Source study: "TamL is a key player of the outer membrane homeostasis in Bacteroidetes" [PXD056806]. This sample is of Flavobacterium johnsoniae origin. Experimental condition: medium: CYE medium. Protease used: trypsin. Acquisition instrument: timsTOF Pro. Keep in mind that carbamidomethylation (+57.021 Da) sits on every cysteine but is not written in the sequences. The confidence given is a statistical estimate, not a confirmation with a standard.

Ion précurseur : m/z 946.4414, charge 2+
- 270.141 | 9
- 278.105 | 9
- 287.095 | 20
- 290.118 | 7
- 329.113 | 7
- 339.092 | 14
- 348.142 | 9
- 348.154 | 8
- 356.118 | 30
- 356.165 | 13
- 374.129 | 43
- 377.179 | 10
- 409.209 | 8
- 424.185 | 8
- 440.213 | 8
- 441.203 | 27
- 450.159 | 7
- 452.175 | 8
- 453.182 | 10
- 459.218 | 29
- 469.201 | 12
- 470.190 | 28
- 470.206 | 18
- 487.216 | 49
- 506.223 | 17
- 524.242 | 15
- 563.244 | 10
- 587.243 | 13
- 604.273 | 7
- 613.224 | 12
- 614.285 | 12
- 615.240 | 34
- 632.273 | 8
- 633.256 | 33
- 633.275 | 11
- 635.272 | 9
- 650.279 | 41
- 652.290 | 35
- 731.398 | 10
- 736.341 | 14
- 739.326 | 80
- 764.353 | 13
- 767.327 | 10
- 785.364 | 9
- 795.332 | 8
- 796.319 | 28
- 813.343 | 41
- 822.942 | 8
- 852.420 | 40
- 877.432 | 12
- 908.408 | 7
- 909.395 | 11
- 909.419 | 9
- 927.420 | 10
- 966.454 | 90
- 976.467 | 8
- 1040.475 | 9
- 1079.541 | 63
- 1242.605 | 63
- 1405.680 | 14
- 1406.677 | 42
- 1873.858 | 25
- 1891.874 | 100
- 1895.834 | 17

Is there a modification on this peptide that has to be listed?
None to report.

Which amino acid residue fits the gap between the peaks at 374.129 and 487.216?
They sit 113.087 apart, and that matches leucine or isoleucine (L/I) (residue mass 113.084).

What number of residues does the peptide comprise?
Number of residues: 16.

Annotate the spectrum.
mz,ion
1891.874,parent+
966.454,y(8)+
739.326,y(6)+
1242.605,y(10)+
1079.541,y(9)+
487.216,b(5)+
374.129,b(4)+
813.343,b(7)+
650.279,b(6)+
852.420,y(7)+
652.290,y(5)+
633.256,b(6)-NH3+
356.118,b(4)-H2O+
459.218,a(5)+
470.190,b(5)-NH3+
796.319,b(7)-NH3+
287.095,b(3)+
506.223,y(4)-H2O+
524.242,y(4)+
1405.680,y(11)+
469.201,b(5)-H2O+
909.395,b(8)-NH3+
635.272,y(5)-NH3+
1040.475,b(9)+
632.273,b(6)-H2O+
409.209,y(3)+
795.332,b(7)-H2O+
908.408,b(8)-H2O+

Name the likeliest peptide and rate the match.
- NGDSIYYINLSQDDFK [0.99]

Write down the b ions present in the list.
b3, b4, b5, b6, b7 and b9.

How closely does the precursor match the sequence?
The theoretical m/z is 946.4391, which gives an error of +2.5 ppm.

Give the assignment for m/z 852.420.
It is y(7)+ at m/z 852.420: the last 7 residues (LSQDDFK), charge 1+.

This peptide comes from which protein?
Phosphoribosylformylglycinamidine synthase (purL, A5FAQ1), residues 764 to 779.